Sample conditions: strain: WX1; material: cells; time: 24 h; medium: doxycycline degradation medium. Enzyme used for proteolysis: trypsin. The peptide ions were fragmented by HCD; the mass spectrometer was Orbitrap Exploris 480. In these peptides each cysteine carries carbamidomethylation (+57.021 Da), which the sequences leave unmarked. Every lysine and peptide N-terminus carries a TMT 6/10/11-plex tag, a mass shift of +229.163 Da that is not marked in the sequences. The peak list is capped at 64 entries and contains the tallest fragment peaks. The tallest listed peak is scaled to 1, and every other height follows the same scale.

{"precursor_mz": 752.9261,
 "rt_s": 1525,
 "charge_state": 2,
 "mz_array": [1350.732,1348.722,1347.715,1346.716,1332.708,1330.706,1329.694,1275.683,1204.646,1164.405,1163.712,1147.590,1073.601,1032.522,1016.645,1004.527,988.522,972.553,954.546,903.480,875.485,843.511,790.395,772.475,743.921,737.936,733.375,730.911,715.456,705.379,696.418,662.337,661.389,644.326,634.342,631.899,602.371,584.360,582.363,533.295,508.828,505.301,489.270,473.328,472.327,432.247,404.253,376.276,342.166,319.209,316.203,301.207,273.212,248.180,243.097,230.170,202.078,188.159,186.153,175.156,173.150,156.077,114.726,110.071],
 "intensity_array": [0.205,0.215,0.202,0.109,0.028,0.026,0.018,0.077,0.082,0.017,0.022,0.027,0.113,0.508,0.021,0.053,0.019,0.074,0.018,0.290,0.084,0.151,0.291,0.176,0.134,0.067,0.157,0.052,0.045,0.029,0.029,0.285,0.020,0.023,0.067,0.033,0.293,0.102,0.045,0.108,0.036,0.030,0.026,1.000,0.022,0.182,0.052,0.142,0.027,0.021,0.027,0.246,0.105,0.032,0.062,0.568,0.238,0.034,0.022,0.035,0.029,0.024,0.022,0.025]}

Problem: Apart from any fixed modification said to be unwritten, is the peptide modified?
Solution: Nope.

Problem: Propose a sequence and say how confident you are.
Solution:
#1 AMTEAGIEPK - 0.99

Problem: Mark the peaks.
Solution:
mz,ion
230.170,intact tag
273.212,a(1)
301.207,b(1)
376.276,y(1)
404.253,a(2)
432.247,b(2)
473.328,y(2)
505.301,a(3)
533.295,b(3)
584.360,y(3)-H2O
602.371,y(3)
634.342,a(4)
644.326,b(4)-H2O
662.337,b(4)
705.379,a(5)
715.456,y(4)
733.375,b(5)
743.921,parent-H2O++
772.475,y(5)
790.395,b(6)
843.511,y(6)
875.485,a(7)
903.480,b(7)
954.546,y(7)-H2O
972.553,y(7)
1004.527,a(8)
1032.522,b(8)
1073.601,y(8)
1204.646,y(9)

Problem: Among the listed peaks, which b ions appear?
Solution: b1, b2, b3, b4, b5, b6, b7 and b8.

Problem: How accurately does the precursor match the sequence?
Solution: The calculated m/z is 752.9259, so the error is +0.3 ppm.